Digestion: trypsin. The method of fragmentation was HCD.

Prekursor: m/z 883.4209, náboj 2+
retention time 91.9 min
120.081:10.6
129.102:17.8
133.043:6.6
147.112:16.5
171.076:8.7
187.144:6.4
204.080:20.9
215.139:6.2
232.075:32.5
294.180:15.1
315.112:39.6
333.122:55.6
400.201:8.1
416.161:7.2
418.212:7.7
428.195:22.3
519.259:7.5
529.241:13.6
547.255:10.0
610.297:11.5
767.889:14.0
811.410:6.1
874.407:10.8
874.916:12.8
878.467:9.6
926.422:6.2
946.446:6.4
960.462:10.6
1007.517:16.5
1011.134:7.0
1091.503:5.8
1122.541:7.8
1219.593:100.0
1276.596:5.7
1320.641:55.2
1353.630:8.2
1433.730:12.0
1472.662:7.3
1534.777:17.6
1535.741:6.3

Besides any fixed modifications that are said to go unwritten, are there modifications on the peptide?
Yes. Modification(s): carbamidomethylation on C1.

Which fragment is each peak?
{"y10": 1219.593, "b3": 333.122, "y11": 1320.641, "b3-H2O": 315.112, "b2": 232.075, "b4-H2O": 428.195, "a2": 204.080, "y1-H2O": 129.102, "y13": 1534.777, "y8": 1007.517, "y1": 147.112, "y2": 294.180, "y13(2+)": 767.889, "b5-H2O": 529.241, "parent-NH3(2+)": 874.916, "y12": 1433.730, "y10(2+)": 610.297, "imm. F": 120.081, "b5": 547.255, "y7": 878.467, "y9": 1122.541, "a5": 519.259, "b13": 1472.662, "a1": 133.043, "int(TI-CO)": 187.144, "int(TI)": 215.139}

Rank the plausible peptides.
C(+57.02)ATITPDEARVEEFK, very high

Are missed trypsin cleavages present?
No cut occurred after R10, so the count is 1.